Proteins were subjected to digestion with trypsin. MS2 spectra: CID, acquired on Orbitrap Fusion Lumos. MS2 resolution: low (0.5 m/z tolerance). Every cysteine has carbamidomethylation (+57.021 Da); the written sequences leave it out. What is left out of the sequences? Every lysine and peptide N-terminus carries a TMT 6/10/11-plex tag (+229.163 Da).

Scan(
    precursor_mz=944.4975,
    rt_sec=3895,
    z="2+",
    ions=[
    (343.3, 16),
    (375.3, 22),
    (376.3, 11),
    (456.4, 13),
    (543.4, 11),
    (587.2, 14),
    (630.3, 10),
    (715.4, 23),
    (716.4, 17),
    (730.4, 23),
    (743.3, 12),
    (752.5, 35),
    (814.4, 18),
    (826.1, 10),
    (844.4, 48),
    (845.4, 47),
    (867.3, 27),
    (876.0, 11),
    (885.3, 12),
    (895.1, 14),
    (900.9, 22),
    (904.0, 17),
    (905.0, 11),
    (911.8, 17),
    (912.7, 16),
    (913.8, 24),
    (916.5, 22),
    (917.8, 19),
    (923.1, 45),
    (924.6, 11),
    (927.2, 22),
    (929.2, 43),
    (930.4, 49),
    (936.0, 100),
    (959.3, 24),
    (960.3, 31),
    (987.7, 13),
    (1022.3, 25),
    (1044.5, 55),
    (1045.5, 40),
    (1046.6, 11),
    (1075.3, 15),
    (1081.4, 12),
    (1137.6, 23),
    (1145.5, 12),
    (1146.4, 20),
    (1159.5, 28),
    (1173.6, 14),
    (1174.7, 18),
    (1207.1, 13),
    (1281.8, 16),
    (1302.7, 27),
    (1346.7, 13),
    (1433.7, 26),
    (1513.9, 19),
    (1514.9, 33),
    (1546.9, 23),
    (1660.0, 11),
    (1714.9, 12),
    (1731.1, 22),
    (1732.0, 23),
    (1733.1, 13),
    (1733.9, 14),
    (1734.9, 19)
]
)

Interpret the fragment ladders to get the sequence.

At charge 2+, a precursor m/z of 944.4975 gives a neutral mass of 1886.980 Da.

Starting from water plus a proton (19.018), the y series reads from the C-terminus:
y(n) 375.3: +356.3 = a stretch of undetermined residues
y(n) 587.2: +211.9 = perhaps D + P, or L/I + V (order unknown)
y(n) 844.4: +257.2 = perhaps A + W, or C(+57.02) + P, or E + Q, or R + T (order unknown)
y(n) 959.3: +114.9 = D
y(n) 1145.5: +186.2 = perhaps W, or A + D, or E + G, or S + V (order unknown)
Last y ion to whole peptide (MH+): 742.5 = perhaps K(+229.16) + R, after taking off the terminal +229.16 (order unknown)

b series (read from the N-terminus; start 1.007, a proton):
b1 343.3: +342.3 = L/I with the terminal +229.16
b2 456.4: +113.1 = L/I
b3 543.4: +87.0 = S
b4 630.3: +86.9 = S
b5 743.3: +113.0 = L/I
b6 814.4: +71.1 = A
b7 929.2: +114.8 = D
b8 1044.5: +115.3 = D
b9 1173.6: +129.1 = E
b(n) 1513.9: +340.3 = a stretch of undetermined residues
Subtracting water and the last b ion from MH+: 356.1 = a stretch of undetermined residues

b 1173.6 plus y 587.2 differs from the neutral mass plus two protons by 128.2 = Q

These singly charged ions give only part of the sequence: LLSSLADDEQ[gap 211.9][gap 356.3]. Mass does not tell L from I, so L stands for either.

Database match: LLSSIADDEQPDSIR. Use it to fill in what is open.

211.9 = PD (calculated 212.080)
356.3 = SIR (calculated 356.217)
Total: 1886.979 Da calculated, 1886.980 Da from the precursor.

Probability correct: 0.99
What each peak is:
- b8, 1044.5
- y7, 844.4
- b7, 929.2
- b8 iso1, 1045.5
- y8, 959.3
- y6 or a5, 715.4
- y3, 375.3
- b12, 1513.9
- b6, 814.4
- b1, 343.3
- b9, 1173.6
- y5, 587.2
- b2, 456.4
- y10, 1145.5
- b5, 743.3
- b3, 543.4
- b4, 630.3